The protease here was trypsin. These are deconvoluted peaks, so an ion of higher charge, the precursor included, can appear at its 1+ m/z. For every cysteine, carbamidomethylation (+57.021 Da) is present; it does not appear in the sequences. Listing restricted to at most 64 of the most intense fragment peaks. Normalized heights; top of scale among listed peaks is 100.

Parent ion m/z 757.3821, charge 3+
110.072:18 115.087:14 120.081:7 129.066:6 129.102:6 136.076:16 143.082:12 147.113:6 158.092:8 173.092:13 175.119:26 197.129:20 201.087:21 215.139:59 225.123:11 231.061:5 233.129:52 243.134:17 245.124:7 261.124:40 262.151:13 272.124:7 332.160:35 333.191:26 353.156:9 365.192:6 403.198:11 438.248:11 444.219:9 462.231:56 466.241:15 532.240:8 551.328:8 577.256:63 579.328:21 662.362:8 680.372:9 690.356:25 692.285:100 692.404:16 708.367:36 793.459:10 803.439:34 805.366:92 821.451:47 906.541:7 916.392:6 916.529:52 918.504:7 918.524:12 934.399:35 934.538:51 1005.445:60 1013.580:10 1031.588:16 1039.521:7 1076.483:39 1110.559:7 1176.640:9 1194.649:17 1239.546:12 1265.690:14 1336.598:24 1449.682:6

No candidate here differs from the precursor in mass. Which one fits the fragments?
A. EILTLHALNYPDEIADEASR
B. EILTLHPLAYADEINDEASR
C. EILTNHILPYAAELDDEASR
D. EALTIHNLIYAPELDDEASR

C

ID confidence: secure, 99%
Identified fragments:
175.119: y1 +R
262.151: y2 +S
333.191: y3 +A
462.231: y4 +E
577.256: y5 +D
692.285: y6 +D
805.366: y7 +L
1005.445: y9 +AE
1076.483: y10 +A
1239.546: y11 +Y
1336.598: y12 +P
1449.682: y13 +L
243.134: b2 +EI
708.367: b6
821.451: b7 +I
934.538: b8 +L
1031.588: b9 +P
1194.649: b10 +Y
1265.690: b11 +A
158.092: y1-NH3
245.124: y2-NH3
444.219: y4-H2O
916.392: y8-H2O
225.123: b2-H2O
690.356: b6-H2O
803.439: b7-H2O
916.529: b8-H2O
1013.580: b9-H2O
1176.640: b10-H2O
215.139: a2
680.372: a6
793.459: a7
906.541: a8
115.087: int(AA-CO)
143.082: int(AA)
173.092: int(AE-CO)
201.087: int(AE)
231.061: int(DD)
233.129: int(PY-CO)
261.124: int(PY)
272.124: int(AAE)
332.160: int(PYA)
353.156: int(TNH)
365.192: int(NHI)
403.198: int(PYAA)
466.241: int(LTNH)
532.240: int(PYAAE)
110.072: imm. H
136.076: imm. Y